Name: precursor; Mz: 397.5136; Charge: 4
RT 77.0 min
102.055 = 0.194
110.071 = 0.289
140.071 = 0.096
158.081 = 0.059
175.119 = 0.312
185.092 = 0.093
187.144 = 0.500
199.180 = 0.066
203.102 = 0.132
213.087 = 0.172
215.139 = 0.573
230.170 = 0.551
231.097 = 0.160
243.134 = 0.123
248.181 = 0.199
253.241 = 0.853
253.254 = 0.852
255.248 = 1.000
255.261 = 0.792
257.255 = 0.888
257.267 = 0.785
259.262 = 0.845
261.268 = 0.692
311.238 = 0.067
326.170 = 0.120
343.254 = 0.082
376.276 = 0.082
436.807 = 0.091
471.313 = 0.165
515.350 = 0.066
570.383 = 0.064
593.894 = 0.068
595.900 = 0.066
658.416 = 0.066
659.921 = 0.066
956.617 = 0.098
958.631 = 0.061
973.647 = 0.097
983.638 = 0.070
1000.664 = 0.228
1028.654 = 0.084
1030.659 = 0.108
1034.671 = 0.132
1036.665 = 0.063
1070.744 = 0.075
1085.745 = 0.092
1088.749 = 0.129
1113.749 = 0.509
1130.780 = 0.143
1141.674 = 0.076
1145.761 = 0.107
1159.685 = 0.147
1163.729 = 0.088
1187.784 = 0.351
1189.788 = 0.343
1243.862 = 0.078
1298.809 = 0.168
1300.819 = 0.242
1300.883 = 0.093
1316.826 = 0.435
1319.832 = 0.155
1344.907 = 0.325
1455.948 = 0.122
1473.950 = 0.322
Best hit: LETLLQK(tmt)K(tmt)R
Assignment confidence: 0.90
PTMs: a TMT 6/10/11-plex tag on K7 and a TMT 6/10/11-plex tag on K8; Formula: C66[13C]8H133N17[15N]2O18; Precursor mass error: -2.0 ppm; Bond coverage: 5 of 8; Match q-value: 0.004; Observed mass: 1586.025 Da; Order not shown by the fragments: L5-K8
Peak assignments:
Imm-E 102.055
y1 175.119
a2 215.139
cleaved tag 230.170
b2 243.134
b3-18 326.170
y3-17(2+) 436.807
y2-17 515.350
y4-17 1000.664
y5-17 1113.749
y5 1130.780
y6 1243.862
y7 1344.907
y8-18 1455.948
y8 1473.950

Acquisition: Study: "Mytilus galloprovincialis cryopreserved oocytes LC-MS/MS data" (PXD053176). The sample is from Mytilus galloprovincialis. Recorded for this sample: material: oocytes; multiplexed conditions: seawater control, DMSO 1.5 M, ethylene glycol 1.5 M, each cryoprotectant with flash freezing or monitored slow freezing; fraction: 8. Protein digestion was performed with trypsin. Measurements were performed with LTQ Orbitrap Elite as the instrument.